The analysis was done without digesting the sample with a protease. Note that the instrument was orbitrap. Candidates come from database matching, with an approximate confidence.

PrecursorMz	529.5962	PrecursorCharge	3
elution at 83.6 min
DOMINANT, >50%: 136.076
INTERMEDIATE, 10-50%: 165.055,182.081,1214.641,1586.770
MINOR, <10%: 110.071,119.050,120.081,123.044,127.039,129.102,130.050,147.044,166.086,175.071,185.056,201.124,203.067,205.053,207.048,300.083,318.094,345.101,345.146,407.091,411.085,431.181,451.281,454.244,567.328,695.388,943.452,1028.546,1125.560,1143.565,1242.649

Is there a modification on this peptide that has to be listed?
No.

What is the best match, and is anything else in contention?
DSDLQLDRISVYY - 99%

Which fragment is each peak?
- y1, 182.08
- y2, 345.15
- y8, 1028.55
- b2, 203.07
- b3, 318.09
- b4, 431.18
- b8, 943.45
- b10, 1143.57
- b2-H2O, 185.06
- b3-H2O, 300.08
- b10-H2O, 1125.56
- a2, 175.07
- prec, 1586.77
- int IS, 201.12
- imm Y, 136.08

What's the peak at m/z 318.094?
What appears at m/z 318.094 is b3, namely the first 3 residues (DSD), charge 1+.